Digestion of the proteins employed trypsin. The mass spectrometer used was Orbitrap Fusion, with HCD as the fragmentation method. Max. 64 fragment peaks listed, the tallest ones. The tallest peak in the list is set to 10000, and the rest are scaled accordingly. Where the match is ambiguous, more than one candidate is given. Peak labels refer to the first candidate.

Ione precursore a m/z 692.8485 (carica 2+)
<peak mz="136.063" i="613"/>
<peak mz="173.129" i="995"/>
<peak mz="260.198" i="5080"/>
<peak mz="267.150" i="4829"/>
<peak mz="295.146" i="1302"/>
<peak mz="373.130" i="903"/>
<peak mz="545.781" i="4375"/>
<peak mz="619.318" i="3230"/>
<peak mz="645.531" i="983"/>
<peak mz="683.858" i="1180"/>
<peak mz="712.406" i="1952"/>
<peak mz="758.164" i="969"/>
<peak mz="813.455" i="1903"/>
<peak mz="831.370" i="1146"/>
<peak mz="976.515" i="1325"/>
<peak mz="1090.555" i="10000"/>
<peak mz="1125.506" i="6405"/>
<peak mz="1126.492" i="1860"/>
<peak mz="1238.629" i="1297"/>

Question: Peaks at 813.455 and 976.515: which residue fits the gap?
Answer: The interval measures 163.060 and matches tyrosine (Y), residue mass 163.063.

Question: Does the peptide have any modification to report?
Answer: No reportable modification.

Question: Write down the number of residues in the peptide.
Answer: The peptide is 12 residues long.

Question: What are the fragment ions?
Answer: y(10) at 1090.555, b(10) at 1125.506, y(2) at 260.198, a(2) at 267.150, y(10)^2 at 545.781, y(11)^2 at 619.318, y(6) at 712.406, y(7) at 813.455, y(8) at 976.515, b(2) at 295.146, precursor-18^2 at 683.858

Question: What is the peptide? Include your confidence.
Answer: {"FFGGYTHSLDLK": "very strong, 99%"}

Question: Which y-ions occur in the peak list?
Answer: y2, y6, y7, y8, y10 and y11.

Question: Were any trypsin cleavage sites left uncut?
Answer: Missed cleavages: none.

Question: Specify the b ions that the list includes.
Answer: b2 and b10.

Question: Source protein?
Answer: Transcriptional regulator MraZ (mraZ, A0A0D8FWL5), residues 18 to 29.